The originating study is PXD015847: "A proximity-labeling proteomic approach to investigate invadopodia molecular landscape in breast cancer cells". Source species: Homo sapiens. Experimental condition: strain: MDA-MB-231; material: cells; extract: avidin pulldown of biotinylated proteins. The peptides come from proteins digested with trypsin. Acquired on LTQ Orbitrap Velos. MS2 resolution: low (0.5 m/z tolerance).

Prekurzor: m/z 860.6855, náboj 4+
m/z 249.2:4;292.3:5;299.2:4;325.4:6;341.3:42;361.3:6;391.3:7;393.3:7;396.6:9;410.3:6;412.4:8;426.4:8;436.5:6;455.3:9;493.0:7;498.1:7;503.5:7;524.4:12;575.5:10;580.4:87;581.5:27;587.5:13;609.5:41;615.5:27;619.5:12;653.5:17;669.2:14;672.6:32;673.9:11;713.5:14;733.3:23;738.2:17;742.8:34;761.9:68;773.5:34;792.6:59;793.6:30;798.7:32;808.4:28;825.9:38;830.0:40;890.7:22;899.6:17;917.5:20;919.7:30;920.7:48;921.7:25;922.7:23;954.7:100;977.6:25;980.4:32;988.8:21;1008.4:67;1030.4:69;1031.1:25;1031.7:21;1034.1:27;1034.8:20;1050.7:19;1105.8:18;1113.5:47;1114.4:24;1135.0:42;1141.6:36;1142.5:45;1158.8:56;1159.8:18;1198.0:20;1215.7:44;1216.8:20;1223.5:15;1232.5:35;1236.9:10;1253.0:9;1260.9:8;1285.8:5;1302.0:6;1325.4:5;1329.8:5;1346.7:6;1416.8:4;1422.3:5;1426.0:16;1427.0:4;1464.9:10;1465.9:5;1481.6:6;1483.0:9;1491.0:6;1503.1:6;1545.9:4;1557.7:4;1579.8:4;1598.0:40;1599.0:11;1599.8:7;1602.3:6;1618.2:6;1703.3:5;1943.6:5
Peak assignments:
- y3+, 341.3
- y4+, 412.4
- y6+, 580.4
- y6+ 13C, 581.5
- y12++, 587.5
- y17+++ or b18-H2O+++, 615.5
- y19+++, 672.6
- b14++ or b20+++, 713.5
- y21+++, 742.8
- b7+, 773.5
- y8+, 792.6
- y8+ 13C, 793.6
- b9-H2O+, 899.6
- b9+, 917.5
- y9+, 920.7
- y9+ 13C, 921.7
- y10+, 977.6
- y19++, 1008.4
- b10+, 1030.4
- b30+++, 1034.1
- y21++, 1113.5
- y22++ or b11-NH3+, 1141.6
- b11+, 1158.8
- b11+ 13C, 1159.8
- b12+, 1215.7
- b12+ 13C, 1216.8
- b23-H2O++, 1223.5
- b23++, 1232.5
- b24++, 1260.9
- y13-NH3+, 1285.8
- b14+, 1426.0
- b14+ 13C, 1427.0
- b15-H2O+, 1464.9
- b15+, 1483.0
- b16-NH3+, 1579.8
Suggested sequence: GSIDREDGSLQGPIGNQHIYQ[+0.9840]PVGKPDPAAPPK, probability 0.45; GSIDREDGSLQGPIGNQ[+0.9840]HIYQPVGKPDPAAPPK, probability 0.40; GSIDREDGSLQGPIGN[+0.9840]QHIYQPVGKPDPAAPPK, probability 0.10
Protein match: Focal adhesion kinase 1 (PTK2, Q05397); Protein positions: 842-874; Neutral mass: 3438.713 Da